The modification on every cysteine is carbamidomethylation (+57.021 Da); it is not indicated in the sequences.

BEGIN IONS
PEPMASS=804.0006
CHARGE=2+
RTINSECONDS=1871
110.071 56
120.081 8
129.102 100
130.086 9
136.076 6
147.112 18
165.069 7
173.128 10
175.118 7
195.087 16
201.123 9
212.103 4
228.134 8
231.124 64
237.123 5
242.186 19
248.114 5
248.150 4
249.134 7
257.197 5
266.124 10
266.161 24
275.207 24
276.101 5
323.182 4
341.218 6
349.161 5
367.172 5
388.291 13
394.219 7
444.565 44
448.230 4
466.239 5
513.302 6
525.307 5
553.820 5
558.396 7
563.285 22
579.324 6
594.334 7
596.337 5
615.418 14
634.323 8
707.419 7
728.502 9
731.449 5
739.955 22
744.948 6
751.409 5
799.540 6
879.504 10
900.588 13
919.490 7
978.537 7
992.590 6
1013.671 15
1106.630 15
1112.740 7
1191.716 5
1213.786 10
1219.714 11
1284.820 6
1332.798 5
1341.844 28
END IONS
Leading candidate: KHGATVLTALGGILKK
Estimated probability: 0.99
PTMs: none; Formula: C73H131N21O19; Monoisotopic mass: 1605.9930 Da; Precursor error: -4.0 ppm; Matched intensity: 70%; Cleavages seen: 15 of 15
Assignments: y1-H2O+ 129.102, H immonium 110.071, y14+ 1341.844, b2+ 266.161, y2+ 275.207, y15++ 739.955, int. LK 242.186, y1+ 147.112, int. HG 195.087, b12+ 1106.630, y10+ 1013.671, y6+ 615.418, y3+ 388.291, y9+ 900.588, b13+ 1219.714, int. TV-CO 173.128, y12+ 1213.786, b9+ 879.504, int. HGA 266.124, int. TV 201.123, y1-NH3+ 130.086, y7+ 728.502, int. LGG 228.134, b4+ 394.219, b6+ 594.334, b2-NH3+ 249.134, y5+ 558.396, b7+ 707.419, y11+ 1112.740, b10+ 992.590, int. LGGI 341.218, y8+ 799.540, y13+ 1284.820, y2-H2O+ 257.197, b12++ 553.820, b14+ 1332.798, a13+ 1191.716, b11++ 525.307, int. HGAT 367.172, b3+ 323.182, b2-H2O+ 248.150

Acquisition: Species: Homo sapiens. Peptides were generated by digestion with trypsin. Dissociation method: HCD.